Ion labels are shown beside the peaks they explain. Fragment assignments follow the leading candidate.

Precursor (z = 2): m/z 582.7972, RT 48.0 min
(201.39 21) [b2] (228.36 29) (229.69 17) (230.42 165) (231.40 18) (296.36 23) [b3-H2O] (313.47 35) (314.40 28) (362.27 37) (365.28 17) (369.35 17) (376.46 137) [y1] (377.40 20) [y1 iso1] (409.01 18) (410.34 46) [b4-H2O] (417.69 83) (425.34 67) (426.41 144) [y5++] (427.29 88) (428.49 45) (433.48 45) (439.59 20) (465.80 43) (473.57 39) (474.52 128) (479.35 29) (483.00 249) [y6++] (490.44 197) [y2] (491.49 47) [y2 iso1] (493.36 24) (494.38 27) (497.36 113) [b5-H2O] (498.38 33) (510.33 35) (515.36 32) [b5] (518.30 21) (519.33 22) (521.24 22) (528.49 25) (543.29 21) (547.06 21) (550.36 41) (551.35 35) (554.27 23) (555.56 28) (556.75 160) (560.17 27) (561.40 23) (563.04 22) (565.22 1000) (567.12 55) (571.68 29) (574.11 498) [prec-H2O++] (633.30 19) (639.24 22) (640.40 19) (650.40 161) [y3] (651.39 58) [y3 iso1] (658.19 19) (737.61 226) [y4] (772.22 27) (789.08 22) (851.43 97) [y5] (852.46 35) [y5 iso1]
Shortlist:
#1 EALNSC[Carbamidomethyl]NK[TMT6plex], very high
Molecular formula: C44[13C]4H82N13[15N]O17S; Error: -0.8 ppm; Matched intensity: 43%; Bond coverage: 6 of 7; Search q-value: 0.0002; Protein: Nucleolin (Ncl, P09405); Residues: 539-546; Species: Mus musculus; Precursor neutral mass: 1163.580 Da

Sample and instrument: The specimen is from Mus musculus. Recorded for this sample: strain: C2C12; material: myoblast cells; treatment: APEX-galectin-1 proximity labeling; extract: streptavidin enrichment of biotinylated proteins. The protease used was trypsin. Instrument: Orbitrap Fusion, CID. Fragment m/z values are accurate only to about 0.5.